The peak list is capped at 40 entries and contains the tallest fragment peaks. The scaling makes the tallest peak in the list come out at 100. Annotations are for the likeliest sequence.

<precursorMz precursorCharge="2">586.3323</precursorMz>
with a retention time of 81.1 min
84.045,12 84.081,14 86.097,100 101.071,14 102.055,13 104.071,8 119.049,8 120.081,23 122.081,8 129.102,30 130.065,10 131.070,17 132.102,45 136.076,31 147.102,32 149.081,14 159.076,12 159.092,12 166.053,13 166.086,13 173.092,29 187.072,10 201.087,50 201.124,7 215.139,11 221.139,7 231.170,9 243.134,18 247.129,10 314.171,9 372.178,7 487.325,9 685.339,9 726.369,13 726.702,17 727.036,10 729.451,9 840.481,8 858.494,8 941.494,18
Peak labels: [(86.097, "L/I immonium"), (201.087, "b2"), (132.102, "y1"), (173.092, "a2"), (243.134, "EL internal"), (941.494, "b8"), (101.071, "Q immonium"), (84.081, "K-NH3 immonium"), (102.055, "E immonium"), (84.045, "E-H2O immonium"), (215.139, "EL-CO internal"), (314.171, "b3"), (231.170, "y2"), (487.325, "y4"), (685.339, "b6"), (729.451, "y6"), (858.494, "y7"), (840.481, "y7-H2O"), (372.178, "ELE internal")]
Rank 1: AELEELKQVL, probability 0.99
Chemical formula: C52H90N12O18 | Intensity explained: 56% | Backbone bonds with an ion: 6 of 9 | Source protein: Inositol 1,4,5-triphosphate receptor associated 2 (IRAG2, Q12912) | Taxon: Homo sapiens | Neutral mass: 1170.650 Da | Residues the ladder does not order: A1-E2, E5-L6, K7-Q8

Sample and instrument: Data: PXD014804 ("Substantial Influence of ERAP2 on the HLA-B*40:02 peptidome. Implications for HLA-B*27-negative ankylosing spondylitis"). Origin (species): Homo sapiens. Sample conditions: strain: HMy2.C1R transfected with HLA-B*40:02; material: B lymphoblastoid cells; extract: HLA class I-bound peptides (W6/32 immunoaffinity, acid elution). Peptides analyzed as is, no protease digest. Instrument and fragmentation method: Q Exactive, HCD.